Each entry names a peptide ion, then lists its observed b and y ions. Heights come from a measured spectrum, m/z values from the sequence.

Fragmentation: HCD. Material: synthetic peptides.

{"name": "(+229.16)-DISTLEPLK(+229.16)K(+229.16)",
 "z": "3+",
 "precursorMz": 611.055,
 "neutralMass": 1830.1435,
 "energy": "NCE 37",
 "msms": {"345.197": [40.0, "b1"],"367.270": [6.0, "y2++"],"376.276": [23.0, "y1"],"423.812": [1.0, "y3++"],"458.281": [16.0, "b2"],"472.339": [100.0, "y4++"],"536.860": [12.0, "y5++"],"545.313": [13.0, "b3"],"593.402": [8.0, "y6++"],"643.926": [8.0, "y7++"],"646.361": [23.0, "b4"],"687.442": [20.0, "y8++"],"728.445": [10.0, "b9++"],"733.534": [7.0, "y2"],"743.984": [16.0, "y9++"],"759.445": [20.0, "b5"],"846.618": [3.0, "y3"],"888.488": [40.0, "b6"],"943.670": [26.0, "y4"],"985.540": [2.0, "b7"],"1072.713": [5.0, "y5"],"1098.624": [2.0, "b8"],"1185.797": [2.0, "y6"],"1286.845": [1.0, "y7"],"1373.877": [1.0, "y8"]}}

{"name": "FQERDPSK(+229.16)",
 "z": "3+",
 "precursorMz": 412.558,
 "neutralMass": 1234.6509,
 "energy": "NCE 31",
 "msms": {"276.134": [6.0, "b2"],"280.684": [9.0, "y3++"],"338.656": [5.0, "b5++"],"376.276": [17.0, "y1"],"416.248": [17.0, "y5++"],"463.308": [15.0, "y2"],"480.769": [100.0, "y6++"],"544.799": [89.0, "y7++"],"560.361": [27.0, "y3"],"675.387": [4.0, "y4"],"676.305": [7.0, "b5"]}}

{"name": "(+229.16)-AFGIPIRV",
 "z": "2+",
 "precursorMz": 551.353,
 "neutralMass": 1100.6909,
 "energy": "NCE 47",
 "msms": {"118.086": [2.0, "y1"],"274.187": [4.0, "y2"],"301.207": [26.0, "b1"],"448.276": [19.0, "b2"],"484.324": [11.0, "y4"],"492.813": [1.0, "b7++"],"505.297": [100.0, "b3"],"597.408": [2.0, "y5"],"618.381": [70.0, "b4"],"654.430": [4.0, "y6"],"715.434": [1.0, "b5"],"801.498": [5.0, "y7"],"828.518": [3.0, "b6"]}}

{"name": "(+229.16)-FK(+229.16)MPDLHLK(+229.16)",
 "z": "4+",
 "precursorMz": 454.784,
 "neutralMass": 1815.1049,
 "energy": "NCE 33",
 "msms": {"313.713": [24.0, "y3++"],"367.752": [3.0, "b2++"],"370.255": [21.0, "y4++"],"376.276": [24.0, "y1"],"433.272": [6.0, "b3++"],"443.258": [4.0, "b7+++"],"489.360": [40.0, "y2"],"539.312": [100.0, "b5++"],"595.854": [23.0, "b6++"],"626.419": [2.0, "y3"],"664.383": [2.0, "b7++"]}}